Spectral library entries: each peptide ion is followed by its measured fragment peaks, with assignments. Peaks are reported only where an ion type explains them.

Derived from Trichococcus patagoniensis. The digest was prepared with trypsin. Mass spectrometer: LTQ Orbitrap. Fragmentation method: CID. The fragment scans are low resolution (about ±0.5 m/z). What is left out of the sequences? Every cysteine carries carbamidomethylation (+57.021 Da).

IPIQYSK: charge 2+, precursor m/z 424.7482
182.96 3 a2
210.97 3 b2
368.20 100 y6^2+
397.11 2 y3
525.24 7 y4
615.21 1 b5
638.25 32 y5
639.26 2 y5 13C
702.16 3 b6
735.27 71 y6
736.36 4 y6 13C
Confidence: very strong

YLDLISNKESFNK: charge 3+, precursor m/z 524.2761
249.13 14 a2
410.18 2 b7^2+
533.92 4 y9^2+
590.22 15 y10^2+
647.73 100 y11^2+
Confidence: very strong

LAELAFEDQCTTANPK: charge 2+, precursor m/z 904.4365
358.03 10 y3
429.05 10 y4
470.12 14 a5
498.20 10 b5
530.13 11 y5
631.00 9 y6
645.24 10 b6
889.12 6 b8
895.33 21 parent-H2O^2+
919.22 8 y8
1017.12 10 b9 or y9-NH3
1034.25 29 y9
1163.43 54 y10
1310.28 100 y11
1381.53 23 y12
1564.38 93 b14
Confidence: very strong

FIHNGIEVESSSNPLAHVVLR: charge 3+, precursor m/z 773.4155
623.17 8 y5
682.33 9 b6
686.88 100 y19^3+
694.10 15 y6
707.71 9 b13^2+
754.63 14 y14^2+
819.06 9 y15^2+
875.29 7 y16^2+
904.26 35 y8
905.42 6 y8 13C
910.31 6 b8
916.71 3 b17^2+
952.38 8 y18-NH3^2+ or y18-H2O^2+
960.90 28 y18^2+
966.40 5 b18^2+
1020.98 9 y19-NH3^2+ or y19-H2O^2+
1029.62 40 y19^2+
1039.18 4 b9
1072.32 4 b20^2+
1086.12 6 y20^2+
1414.32 3 b13
Confidence: very strong